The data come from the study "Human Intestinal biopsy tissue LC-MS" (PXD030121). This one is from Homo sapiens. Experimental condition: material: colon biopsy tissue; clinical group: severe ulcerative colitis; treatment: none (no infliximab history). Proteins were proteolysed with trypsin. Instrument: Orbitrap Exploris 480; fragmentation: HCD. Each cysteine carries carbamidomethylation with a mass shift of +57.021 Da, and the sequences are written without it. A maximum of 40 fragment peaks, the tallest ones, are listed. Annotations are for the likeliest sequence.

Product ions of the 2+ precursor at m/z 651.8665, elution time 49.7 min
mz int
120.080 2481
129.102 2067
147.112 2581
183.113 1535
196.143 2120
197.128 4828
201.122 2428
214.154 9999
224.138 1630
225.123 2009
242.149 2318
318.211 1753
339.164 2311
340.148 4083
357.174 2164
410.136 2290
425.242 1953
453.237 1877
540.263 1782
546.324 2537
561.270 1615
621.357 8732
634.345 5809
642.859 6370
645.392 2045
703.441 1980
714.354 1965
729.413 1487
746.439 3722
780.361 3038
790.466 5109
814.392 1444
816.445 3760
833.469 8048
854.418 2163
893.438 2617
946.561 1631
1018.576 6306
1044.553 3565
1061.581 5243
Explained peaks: y1 +K 147.11, y2 +K[Carbamyl] 318.21, y4 +DL 546.32, y5 +V 645.39, y6 +T 746.44, y7 +S 833.47, y8 +L 946.56, y9 +D 1061.58, b2 +QI 242.15, b3 +D 357.17, y1-18 129.10, y6-17 729.41, y7-17 816.45, y9-17 1044.55, b2-18 224.14, b2-17 225.12, b3-18 339.16, b3-17 340.15, b4-17 453.24, b5-17 540.26, b8-18 854.42, a2 214.15, precursor-18^2 642.86, internal-LS-18 183.11, internal-LS 201.12
ID: QIDLSTVDLK[Carbamyl]K, probability 0.90
Intensity explained: 60% | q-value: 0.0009